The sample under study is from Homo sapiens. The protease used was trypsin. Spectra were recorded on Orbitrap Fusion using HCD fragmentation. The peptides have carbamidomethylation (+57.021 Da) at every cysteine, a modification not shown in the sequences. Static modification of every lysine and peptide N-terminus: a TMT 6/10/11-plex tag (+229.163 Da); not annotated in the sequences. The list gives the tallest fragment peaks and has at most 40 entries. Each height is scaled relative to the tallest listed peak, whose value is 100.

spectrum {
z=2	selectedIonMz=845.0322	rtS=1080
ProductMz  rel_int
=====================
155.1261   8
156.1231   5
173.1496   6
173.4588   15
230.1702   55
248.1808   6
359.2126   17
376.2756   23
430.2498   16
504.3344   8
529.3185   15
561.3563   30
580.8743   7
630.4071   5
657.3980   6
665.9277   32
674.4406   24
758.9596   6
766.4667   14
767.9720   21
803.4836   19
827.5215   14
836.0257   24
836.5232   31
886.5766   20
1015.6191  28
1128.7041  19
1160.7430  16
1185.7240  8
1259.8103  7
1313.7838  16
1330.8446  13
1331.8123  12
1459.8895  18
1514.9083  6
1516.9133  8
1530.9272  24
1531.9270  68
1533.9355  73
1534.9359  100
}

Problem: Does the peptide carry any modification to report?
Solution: No.

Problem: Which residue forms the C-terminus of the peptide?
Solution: K = lysine.

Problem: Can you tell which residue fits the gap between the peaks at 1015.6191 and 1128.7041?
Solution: With a residue mass of 113.0841, leucine or isoleucine (L/I) matches the gap of 113.0850.

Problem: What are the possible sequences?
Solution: EAVKELGQK
P(correct): 0.99

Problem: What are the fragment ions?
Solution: whole tag = 230.1702, y8 2+ = 665.9277, precursor-NH3 2+ = 836.5232, y3 = 561.3563, b5 = 1015.6191, y4 = 674.4406, precursor-H2O 2+ = 836.0257, y1 = 376.2756, b4 = 886.5766, y5 = 803.4836, b6 = 1128.7041, b1 = 359.2126, b8 = 1313.7838, y6 = 1160.7430, b2 = 430.2498, b3 = 529.3185, y8 = 1330.8446, y2 = 504.3344, b7 = 1185.7240, y6 2+ = 580.8743, y7 = 1259.8103, b8 2+ = 657.3980, y7 2+ = 630.4071

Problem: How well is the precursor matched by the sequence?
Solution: theoretical_mz=845.0293; error=+3.4 ppm.

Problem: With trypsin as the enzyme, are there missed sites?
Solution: 1; cleavage was missed after K4.

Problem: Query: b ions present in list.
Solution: b1, b2, b3, b4, b5, b6, b7 and b8.

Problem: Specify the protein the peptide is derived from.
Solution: Tubulin polymerization-promoting protein family member 2 (TPPP2, P59282), residues 72 to 80.